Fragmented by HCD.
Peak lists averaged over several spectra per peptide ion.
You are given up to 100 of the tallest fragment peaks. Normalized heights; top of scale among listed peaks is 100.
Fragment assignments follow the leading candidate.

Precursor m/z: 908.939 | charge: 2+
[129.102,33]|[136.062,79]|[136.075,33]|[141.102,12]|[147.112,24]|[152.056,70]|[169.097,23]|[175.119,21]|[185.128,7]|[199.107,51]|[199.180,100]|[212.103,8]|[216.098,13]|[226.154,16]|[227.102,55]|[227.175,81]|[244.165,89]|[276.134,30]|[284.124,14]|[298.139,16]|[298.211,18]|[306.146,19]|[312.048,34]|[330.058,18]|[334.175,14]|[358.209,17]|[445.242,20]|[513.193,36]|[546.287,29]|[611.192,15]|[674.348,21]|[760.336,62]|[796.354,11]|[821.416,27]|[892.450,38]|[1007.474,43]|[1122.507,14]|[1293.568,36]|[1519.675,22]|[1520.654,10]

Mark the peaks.
* 147.112 = y1+
* 244.165 = y2+
* 358.209 = y3+
* 445.242 = y4+
* 546.287 = y5+
* 674.348 = y6+
* 821.416 = y7+
* 892.450 = y8+
* 1007.474 = y9+
* 1122.507 = y10+
* 1293.568 = y12+
* 1519.675 = y14+
* 760.336 = y14++
* 227.175 = b2+
* 298.211 = b3+
* 129.102 = y1-H2O+
* 226.154 = y2-H2O+
* 199.180 = a2+
* 141.102 = internal-AP-CO
* 169.097 = internal-AP
* 185.128 = internal-IA
* 199.107 = internal-PE-CO
* 212.103 = internal-NP
* 227.102 = internal-PE
* 276.134 = internal-FQ
* 284.124 = internal-PEG
* 298.139 = internal-APE
* 513.193 = internal-PEGND
* 1520.654 = y14+ iso1

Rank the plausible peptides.
1) IIAPEGNDN(deam)AFQTSNPK (high)

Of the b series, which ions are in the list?
b2 and b3.

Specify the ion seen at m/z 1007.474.
The peak at m/z 1007.474 is assigned to y9+, which represents the last 9 residues (NAFQTSNPK), charge 1+.